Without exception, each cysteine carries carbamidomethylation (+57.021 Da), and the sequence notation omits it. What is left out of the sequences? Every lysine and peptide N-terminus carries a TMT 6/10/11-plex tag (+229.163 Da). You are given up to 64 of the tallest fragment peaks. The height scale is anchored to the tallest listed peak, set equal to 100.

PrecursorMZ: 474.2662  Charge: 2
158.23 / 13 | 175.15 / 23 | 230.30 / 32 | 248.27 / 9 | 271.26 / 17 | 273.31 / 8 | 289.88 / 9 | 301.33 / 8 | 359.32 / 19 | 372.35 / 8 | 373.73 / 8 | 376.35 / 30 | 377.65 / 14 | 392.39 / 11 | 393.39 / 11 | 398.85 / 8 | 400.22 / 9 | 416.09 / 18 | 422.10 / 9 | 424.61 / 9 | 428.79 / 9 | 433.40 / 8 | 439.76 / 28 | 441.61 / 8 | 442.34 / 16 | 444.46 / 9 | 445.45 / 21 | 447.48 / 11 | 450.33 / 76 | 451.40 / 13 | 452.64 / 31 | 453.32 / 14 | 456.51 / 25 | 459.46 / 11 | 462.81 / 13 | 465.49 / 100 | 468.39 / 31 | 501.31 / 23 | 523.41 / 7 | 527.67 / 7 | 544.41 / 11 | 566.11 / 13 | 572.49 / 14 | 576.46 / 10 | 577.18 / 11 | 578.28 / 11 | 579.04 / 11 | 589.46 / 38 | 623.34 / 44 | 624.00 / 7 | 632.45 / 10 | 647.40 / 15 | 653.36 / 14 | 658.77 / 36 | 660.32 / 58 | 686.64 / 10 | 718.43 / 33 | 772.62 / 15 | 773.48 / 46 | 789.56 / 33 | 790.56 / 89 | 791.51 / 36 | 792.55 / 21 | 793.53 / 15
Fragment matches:
175.15: y1 +R
359.32: y3 +AL
576.46: y5 +CG
647.40: y6 +A
301.33: b1 +A
372.35: b2 +A
589.46: b4 +CG
660.32: b5 +A
773.48: b6 +L
271.26: y2-17
273.31: a1
465.49: p-18^2
Match: AACGALR, very strong
PTMs: only the fixed ones
Elemental formula: C36[13C]4H71N12[15N]O11S
Calculated mass: 946.5221 Da
Cleavages seen: 5 of 6
Protein's organism: Mus musculus
Neutral mass: 946.518 Da

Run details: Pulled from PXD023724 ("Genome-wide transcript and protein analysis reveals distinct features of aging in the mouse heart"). Organism(s): Mus musculus. Conditions of this sample: strain: Diversity Outbred; material: heart; mixed in run: 10 mice of ages 6, 12 and 18 months, both sexes. Digested with trypsin. Acquisition: CID on Orbitrap Fusion. Fragment masses are of low resolution, good to about 0.5 m/z.